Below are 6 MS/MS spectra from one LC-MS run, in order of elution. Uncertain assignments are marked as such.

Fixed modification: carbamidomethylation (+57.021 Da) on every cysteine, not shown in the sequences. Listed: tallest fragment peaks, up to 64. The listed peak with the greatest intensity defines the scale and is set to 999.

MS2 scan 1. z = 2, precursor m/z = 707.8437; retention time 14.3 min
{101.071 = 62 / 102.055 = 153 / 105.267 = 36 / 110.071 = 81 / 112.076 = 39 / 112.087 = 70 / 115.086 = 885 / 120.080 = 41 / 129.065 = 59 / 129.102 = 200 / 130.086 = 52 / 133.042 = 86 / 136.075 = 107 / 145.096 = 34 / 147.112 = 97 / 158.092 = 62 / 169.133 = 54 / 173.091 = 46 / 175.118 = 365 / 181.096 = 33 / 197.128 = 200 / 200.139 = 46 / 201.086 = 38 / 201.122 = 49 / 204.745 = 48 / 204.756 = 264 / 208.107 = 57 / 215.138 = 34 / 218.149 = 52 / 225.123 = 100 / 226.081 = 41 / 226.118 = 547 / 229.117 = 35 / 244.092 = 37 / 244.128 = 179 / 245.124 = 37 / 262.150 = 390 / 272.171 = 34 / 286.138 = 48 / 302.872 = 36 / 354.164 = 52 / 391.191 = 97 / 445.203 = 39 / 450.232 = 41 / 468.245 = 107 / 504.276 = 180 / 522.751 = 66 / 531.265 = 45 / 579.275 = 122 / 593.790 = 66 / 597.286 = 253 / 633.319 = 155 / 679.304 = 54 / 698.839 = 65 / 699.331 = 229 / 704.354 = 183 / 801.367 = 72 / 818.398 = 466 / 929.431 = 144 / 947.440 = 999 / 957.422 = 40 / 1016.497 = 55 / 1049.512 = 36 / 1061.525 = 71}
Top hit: QLEPENAELESR, probability 75%
Peak annotations:
101.071 → a1
102.055 → immonium E
112.087 → immonium R-NH3
158.092 → y1-NH3
173.091 → int AE-CO
175.118 → y1
201.086 → int AE
225.123 → b2-NH3
226.081 → int EN-H2O
244.092 → int EN
245.124 → y2-NH3
262.150 → y2
354.164 → b3-NH3
391.191 → y3
450.232 → b4-H2O
468.245 → b4
504.276 → y4
522.751 → y9^2
579.275 → b5-H2O
597.286 → b5
633.319 → y5
698.839 → prec-H2O^2
699.331 → prec-NH3^2
704.354 → y6
801.367 → y7-NH3
818.398 → y7
929.431 → y8-H2O
947.440 → y8

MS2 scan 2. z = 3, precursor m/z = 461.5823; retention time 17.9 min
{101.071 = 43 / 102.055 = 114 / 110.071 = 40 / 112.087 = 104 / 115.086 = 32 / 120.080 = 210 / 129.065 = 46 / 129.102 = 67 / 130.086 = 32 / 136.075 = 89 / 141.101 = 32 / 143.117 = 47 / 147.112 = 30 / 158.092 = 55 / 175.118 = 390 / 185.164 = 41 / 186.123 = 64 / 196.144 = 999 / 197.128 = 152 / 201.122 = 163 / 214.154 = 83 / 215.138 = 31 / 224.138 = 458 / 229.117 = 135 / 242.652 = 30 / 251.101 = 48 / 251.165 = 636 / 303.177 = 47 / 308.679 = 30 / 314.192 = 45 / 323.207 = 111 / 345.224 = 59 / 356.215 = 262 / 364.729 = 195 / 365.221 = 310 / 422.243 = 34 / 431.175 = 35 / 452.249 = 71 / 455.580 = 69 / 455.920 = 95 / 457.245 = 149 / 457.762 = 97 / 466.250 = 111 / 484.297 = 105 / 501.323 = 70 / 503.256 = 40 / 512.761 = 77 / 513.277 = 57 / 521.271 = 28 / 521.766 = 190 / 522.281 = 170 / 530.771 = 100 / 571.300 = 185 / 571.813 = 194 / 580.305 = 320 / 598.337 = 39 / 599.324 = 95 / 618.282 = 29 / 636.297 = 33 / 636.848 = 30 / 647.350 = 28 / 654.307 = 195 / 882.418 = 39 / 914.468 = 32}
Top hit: unassigned

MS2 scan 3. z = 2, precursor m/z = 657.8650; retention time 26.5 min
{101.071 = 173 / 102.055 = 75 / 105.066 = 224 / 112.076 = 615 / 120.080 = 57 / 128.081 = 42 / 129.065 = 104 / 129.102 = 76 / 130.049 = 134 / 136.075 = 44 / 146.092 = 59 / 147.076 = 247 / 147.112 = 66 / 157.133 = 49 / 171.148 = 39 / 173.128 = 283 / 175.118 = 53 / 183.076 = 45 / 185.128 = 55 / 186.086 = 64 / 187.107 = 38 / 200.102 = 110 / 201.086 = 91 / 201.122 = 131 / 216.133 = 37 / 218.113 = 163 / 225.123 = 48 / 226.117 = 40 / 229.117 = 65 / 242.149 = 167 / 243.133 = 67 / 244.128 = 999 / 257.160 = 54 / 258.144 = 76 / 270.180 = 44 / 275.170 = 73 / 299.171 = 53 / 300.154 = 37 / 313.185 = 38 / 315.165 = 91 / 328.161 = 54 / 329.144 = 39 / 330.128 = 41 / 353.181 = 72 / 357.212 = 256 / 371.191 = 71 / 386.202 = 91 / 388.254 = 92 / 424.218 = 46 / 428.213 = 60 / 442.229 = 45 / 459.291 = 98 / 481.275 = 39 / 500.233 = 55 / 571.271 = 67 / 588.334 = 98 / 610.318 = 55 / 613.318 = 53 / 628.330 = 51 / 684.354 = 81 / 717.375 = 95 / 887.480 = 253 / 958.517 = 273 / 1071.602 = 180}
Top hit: SK(+27.99)LAGLEEALQK, probability 85%
Calculated mass: 1313.7191 Da
Share of listed intensity explained: 47%
Cleavages seen: 9 of 11
Peak annotations:
101.071 → immonium Q
102.055 → immonium E
129.102 → y1-H2O
147.112 → y1
216.133 → a2
226.117 → b2-H2O
242.149 → int LAG
244.128 → b2
257.160 → y2-H2O
258.144 → y2-NH3
275.170 → y2
300.154 → int GLE
313.185 → int ALQ
330.128 → int EEA
357.212 → b3
371.191 → int AGLE
388.254 → y3
442.229 → int EALQ
459.291 → y4
588.334 → y5
717.375 → y6
887.480 → y8
958.517 → y9
1071.602 → y10

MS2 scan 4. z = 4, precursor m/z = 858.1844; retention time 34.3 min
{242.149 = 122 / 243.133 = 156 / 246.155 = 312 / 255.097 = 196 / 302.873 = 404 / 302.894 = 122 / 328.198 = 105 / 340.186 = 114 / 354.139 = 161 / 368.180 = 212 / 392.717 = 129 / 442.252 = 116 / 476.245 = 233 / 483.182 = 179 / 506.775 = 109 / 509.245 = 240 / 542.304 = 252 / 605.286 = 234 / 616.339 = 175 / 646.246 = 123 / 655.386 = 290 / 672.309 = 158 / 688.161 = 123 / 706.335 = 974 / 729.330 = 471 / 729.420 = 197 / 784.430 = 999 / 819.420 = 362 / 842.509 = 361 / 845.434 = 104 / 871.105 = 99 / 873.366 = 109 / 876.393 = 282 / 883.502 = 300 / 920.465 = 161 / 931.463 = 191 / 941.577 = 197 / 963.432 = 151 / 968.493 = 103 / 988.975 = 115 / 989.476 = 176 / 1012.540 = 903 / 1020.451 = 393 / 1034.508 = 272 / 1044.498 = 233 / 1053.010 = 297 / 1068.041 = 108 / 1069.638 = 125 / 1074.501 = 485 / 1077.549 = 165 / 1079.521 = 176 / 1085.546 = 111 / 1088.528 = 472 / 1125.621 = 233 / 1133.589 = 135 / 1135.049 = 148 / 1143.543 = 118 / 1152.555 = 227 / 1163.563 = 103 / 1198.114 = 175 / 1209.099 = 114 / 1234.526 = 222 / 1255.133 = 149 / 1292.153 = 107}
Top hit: unidentified

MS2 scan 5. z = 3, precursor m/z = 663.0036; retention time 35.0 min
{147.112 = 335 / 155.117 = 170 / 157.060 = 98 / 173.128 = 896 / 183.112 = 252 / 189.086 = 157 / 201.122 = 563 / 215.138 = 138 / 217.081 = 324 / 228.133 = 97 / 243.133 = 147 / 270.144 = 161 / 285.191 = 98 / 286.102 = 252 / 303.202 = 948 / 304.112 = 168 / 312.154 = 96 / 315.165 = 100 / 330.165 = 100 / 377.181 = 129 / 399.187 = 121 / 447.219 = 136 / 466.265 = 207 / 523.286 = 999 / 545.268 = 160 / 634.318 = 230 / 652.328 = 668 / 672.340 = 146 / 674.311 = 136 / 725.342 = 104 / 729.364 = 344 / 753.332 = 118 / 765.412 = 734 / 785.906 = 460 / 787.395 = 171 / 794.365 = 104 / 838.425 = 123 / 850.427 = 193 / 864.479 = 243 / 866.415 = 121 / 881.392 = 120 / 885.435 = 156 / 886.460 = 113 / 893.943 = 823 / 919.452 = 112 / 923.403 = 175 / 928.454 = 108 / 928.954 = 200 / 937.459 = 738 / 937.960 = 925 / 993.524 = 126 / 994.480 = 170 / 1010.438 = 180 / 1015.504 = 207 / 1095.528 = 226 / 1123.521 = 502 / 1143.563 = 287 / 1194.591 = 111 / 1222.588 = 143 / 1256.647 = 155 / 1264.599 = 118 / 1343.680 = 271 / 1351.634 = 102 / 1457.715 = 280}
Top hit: LSSELNSLQEVLEGYKR + a sodium ion in place of a proton (+21.982 Da) (site open), probability 90%
Peak annotations:
173.128 → a2
183.112 → b2-H2O
189.086 → int SE-CO
201.122 → b2
215.138 → int EL-CO
217.081 → int SE
228.133 → int LN
243.133 → int EL
270.144 → b3-H2O
286.102 → int SSE-H2O
304.112 → int SSE
312.154 → int SEL-H2O
315.165 → int LNS
330.165 → int SEL
399.187 → b4-H2O
466.265 → y3
523.286 → y4
634.318 → y5-H2O
652.328 → y5
672.340 → y11^2
729.364 → y12^2
765.412 → y6
785.906 → y13^2
850.427 → y14^2
864.479 → y7
885.435 → y15-NH3^2
893.943 → y15^2
928.454 → y16-H2O^2
928.954 → y16-NH3^2
937.459 → y16^2
937.960 → y16^2 13C
1015.504 → y8
1123.521 → b10
1143.563 → y9
1194.591 → a11
1222.588 → b11
1256.647 → y10
1343.680 → y11
1457.715 → y12

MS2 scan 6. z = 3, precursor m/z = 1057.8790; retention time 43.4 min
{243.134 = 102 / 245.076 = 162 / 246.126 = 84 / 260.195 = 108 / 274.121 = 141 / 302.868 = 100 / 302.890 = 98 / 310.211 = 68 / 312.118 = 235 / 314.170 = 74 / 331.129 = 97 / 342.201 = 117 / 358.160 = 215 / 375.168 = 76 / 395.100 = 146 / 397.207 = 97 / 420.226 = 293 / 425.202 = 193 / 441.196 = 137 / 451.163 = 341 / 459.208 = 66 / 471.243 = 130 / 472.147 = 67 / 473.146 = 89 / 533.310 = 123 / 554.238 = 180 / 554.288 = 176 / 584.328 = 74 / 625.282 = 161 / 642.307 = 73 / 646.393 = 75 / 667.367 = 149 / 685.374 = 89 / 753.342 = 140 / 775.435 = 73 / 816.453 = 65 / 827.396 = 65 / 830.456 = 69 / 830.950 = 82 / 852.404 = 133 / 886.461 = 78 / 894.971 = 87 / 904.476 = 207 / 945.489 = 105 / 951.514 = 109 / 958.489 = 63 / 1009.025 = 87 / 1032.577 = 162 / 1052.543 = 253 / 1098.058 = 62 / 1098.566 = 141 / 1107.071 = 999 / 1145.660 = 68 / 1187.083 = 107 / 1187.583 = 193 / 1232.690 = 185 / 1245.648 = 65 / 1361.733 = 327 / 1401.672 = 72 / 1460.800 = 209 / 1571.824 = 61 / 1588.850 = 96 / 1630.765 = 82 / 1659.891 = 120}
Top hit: no peptide assigned

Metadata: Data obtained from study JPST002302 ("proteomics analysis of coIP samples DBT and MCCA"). Derived from Mus musculus. Sample conditions: genotype: wild type; treatment: anti-MCCA antibody pull-down. Protease: trypsin. Fragment spectra were generated by HCD and measured on Q Exactive.